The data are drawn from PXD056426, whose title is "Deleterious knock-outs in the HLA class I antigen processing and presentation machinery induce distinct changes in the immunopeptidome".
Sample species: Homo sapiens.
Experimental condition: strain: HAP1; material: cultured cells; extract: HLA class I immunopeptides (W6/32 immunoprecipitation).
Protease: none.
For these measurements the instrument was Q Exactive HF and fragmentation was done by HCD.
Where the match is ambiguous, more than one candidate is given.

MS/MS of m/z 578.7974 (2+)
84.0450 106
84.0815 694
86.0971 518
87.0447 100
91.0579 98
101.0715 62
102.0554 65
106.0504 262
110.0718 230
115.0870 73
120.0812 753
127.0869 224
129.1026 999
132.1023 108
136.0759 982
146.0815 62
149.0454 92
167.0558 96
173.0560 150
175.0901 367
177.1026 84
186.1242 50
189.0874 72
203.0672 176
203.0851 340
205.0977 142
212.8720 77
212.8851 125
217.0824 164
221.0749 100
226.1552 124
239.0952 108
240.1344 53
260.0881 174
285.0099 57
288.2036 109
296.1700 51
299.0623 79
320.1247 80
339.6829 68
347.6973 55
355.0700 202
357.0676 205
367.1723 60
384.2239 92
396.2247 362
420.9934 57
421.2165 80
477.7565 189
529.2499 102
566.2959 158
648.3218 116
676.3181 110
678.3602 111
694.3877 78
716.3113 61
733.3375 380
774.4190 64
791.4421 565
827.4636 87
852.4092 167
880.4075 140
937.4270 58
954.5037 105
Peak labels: imm(K-NH3) 84.0815 | imm(L/I) 86.0971 | y1 132.1023 | imm(Y) 136.0759 | a2 175.0901 | b2 203.0851 | y2 288.2036 | y5++ 347.6973 | y6++ 396.2247 | y7++ 477.7565 | y4 566.2959 | y5 694.3877 | y6-NH3 774.4190 | y6 791.4421 | y7 954.5037
Match: AMYPKYDRI - 0.99
Modified residues: none
Monoisotopic mass: 1155.5747 Da
Intensity explained: 40%
Cleavages seen: 6 of 8
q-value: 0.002
From protein: DNA replication licensing factor MCM2 (MCM2, P49736)
Location: 269-277
Taxon: Homo sapiens